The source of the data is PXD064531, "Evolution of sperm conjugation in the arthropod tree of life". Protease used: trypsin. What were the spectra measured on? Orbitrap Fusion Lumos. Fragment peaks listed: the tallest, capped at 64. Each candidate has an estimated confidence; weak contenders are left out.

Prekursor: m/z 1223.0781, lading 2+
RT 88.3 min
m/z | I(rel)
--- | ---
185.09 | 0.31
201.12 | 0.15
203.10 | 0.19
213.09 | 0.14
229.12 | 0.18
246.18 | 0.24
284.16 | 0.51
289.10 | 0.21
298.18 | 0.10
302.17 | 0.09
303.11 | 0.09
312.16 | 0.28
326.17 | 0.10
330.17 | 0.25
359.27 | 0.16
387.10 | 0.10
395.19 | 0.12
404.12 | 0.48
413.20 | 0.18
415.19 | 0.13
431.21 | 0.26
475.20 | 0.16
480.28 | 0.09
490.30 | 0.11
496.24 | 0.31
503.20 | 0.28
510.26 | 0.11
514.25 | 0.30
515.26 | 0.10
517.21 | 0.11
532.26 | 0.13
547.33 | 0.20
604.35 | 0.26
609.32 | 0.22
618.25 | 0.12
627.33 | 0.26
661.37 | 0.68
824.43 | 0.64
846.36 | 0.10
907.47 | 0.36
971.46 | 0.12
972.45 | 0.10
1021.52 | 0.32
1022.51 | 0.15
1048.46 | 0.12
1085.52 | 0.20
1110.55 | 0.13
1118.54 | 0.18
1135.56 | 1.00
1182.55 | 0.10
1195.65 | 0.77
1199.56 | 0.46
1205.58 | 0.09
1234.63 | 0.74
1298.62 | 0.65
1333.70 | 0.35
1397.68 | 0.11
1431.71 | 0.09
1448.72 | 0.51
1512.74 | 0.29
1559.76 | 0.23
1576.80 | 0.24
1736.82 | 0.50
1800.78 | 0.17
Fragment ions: 246.18 y2 +VK | 359.27 y3 +I | 490.30 y4 +M | 547.33 y5 +G | 604.35 y6 +G | 661.37 y7 +G | 824.43 y8 +Y | 971.46 y9 +M(ox) | 1085.52 y10 +N | 1199.56 y11 +N | 1298.62 y12 +V | 1397.68 y13 +V | 1512.74 y14 +D | 203.10 b2 +TT | 302.17 b3 +V | 431.21 b4 +E | 532.26 b5 +T | 1048.46 b9 | 907.47 y9-CH4SO | 1021.52 y10-CH4SO | 1135.56 y11-CH4SO | 1234.63 y12-CH4SO | 1333.70 y13-CH4SO | 1448.72 y14-CH4SO | 1736.82 y16-CH4SO | 185.09 b2-H2O | 284.16 b3-H2O | 413.20 b4-H2O | 514.25 b5-H2O | 627.33 b6-H2O | 201.12 int TV | 229.12 int VE | 289.10 int C(cam)Q | 303.11 int GGGM | 312.16 int TVE-H2O | 330.17 int TVE | 404.12 int C(cam)QD | 475.20 int VNNM(ox) | 503.20 int C(cam)QDV | 517.21 int LC(cam)QD
Sequence: TTVETLC(cam)QDVVNNM(ox)YGGGMIVK (99%)
PTMs: carbamidomethylation on C7 and oxidation on M14
Molecular formula: C102H169N27O36S3
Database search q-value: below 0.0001